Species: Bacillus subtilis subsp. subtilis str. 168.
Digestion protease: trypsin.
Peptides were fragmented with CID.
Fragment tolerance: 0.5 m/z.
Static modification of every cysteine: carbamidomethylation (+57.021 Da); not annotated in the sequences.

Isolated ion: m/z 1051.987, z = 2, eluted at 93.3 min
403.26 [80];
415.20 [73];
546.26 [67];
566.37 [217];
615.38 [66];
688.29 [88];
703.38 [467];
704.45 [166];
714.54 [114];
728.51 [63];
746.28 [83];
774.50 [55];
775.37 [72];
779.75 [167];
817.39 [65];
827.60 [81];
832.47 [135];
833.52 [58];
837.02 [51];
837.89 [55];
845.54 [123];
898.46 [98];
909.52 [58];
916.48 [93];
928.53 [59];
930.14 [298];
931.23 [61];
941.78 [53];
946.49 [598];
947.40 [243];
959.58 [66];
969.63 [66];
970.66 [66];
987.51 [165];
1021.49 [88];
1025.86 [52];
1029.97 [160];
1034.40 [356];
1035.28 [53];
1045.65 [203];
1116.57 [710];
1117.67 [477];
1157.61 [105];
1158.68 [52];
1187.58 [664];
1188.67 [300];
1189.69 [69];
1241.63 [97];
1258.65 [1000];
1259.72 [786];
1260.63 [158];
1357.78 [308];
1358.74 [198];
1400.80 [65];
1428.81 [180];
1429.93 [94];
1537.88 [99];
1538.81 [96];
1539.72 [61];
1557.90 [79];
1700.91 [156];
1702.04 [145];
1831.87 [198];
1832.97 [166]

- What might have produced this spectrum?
  MLGEDEAVAAAVNEHYMPR (confidence 0.99)

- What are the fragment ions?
  y11	1258.65
y11 13C	1259.72
y9	1116.57
y10	1187.58
y7	946.49
y9 13C	1117.67
y5	703.38
y12	1357.78
y10 13C	1188.67
y17²⁺	930.14
y7 13C	947.40
y4	566.37
y8	1045.65
b17	1831.87
y12 13C	1358.74
y13	1428.81
y14²⁺	779.75
b17 13C	1832.97
y5 13C	704.45
b10	987.51
b16	1700.91
b16 13C	1702.04
y6	832.47
b8	845.54
b12	1157.61
b15	1537.88
b9-H2O	898.46
y11-NH3	1241.63
b15 13C	1538.81
y13 13C	1429.93
b9	916.48
b7	746.28
y14	1557.90
b5	546.26
a10	959.58
b10-H2O	969.63
b14	1400.80
a8	817.39
b7-H2O	728.51
y7-H2O	928.53
y6 13C	833.52
b12 13C	1158.68
y15²⁺	837.02

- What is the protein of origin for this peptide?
  Glycine--tRNA ligase beta subunit (glyS, P54381), residues 419 to 437.

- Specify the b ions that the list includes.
  b5, b7, b8, b9, b10, b12, b14, b15, b16 and b17.

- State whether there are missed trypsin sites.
  Count: 0.

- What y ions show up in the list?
  y4, y5, y6, y7, y8, y9, y10, y11, y12, y13, y14, y15 and y17.